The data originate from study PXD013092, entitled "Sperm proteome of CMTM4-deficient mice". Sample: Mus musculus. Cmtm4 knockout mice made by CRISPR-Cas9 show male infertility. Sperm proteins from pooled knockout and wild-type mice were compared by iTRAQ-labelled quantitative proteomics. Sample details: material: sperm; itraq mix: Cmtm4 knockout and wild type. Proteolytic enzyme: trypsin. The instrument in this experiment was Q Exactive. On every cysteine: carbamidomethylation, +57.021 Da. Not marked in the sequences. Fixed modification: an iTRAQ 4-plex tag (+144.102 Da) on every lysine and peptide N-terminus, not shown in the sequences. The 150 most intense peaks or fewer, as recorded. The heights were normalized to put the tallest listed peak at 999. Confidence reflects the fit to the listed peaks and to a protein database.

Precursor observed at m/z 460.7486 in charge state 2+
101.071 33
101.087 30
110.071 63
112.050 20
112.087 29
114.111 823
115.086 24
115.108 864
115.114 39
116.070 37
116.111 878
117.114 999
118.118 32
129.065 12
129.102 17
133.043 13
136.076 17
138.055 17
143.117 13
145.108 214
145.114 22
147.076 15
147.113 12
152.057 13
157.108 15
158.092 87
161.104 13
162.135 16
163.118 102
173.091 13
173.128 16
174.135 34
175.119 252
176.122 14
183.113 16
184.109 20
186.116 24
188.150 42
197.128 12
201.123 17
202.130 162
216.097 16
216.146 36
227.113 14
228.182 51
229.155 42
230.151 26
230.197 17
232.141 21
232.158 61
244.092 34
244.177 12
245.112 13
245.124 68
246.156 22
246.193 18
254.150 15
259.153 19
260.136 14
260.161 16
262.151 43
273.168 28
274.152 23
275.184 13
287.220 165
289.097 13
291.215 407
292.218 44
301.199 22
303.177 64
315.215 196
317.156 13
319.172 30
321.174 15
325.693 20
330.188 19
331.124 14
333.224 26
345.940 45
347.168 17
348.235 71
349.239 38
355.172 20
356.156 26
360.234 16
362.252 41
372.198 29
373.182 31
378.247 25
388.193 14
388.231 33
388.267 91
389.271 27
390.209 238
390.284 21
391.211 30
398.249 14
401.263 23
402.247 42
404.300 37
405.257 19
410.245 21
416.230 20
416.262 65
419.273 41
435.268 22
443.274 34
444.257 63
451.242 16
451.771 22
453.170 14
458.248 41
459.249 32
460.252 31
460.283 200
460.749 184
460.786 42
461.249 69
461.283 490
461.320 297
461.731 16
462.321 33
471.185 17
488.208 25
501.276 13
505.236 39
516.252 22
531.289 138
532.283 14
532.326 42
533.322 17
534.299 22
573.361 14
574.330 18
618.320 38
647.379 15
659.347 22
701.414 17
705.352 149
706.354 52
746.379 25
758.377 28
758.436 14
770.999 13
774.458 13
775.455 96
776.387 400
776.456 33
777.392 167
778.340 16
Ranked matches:
* ASIDQSR (prob. 0.99)
Modified residues: only the fixed ones
Elemental formula: C34[13C]3H65N12[15N]O14
Precursor mass error: -2.0 ppm
Bond coverage: 6 of 6
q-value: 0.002
From protein: Prostaglandin G/H synthase 2 (Ptgs2, Q05769)
Organism: Mus musculus
Neutral mass: 919.483 Da
Residues whose order the peaks leave open: none
Assignments: 101.071 (imm(Q)) | 112.087 (imm(R-NH3)) | 114.111 (tag reporter) | 115.108 (tag reporter) | 115.114 (tag reporter) | 116.111 (tag reporter) | 117.114 (tag reporter) | 118.118 (tag reporter 13C) | 145.108 (intact tag) | 157.108 (y1-H2O) | 158.092 (y1-NH3) | 175.119 (y1) | 176.122 (y1 13C) | 188.150 (a1) | 216.146 (b1) | 245.124 (y2-NH3) | 262.151 (y2) | 275.184 (a2) | 303.177 (b2) | 331.124 (internal-DQS) | 372.198 (y3-H2O) | 373.182 (y3-NH3) | 388.267 (a3) | 389.271 (a3 13C) | 390.209 (y3) | 391.211 (y3 13C) | 398.249 (b3-H2O) | 416.262 (b3) | 460.749 (parent++) | 461.249 (parent++ 13C) | 488.208 (y4-NH3) | 505.236 (y4) | 531.289 (b4) | 618.320 (y5) | 659.347 (b5) | 705.352 (y6) | 706.354 (y6 13C) | 746.379 (b6)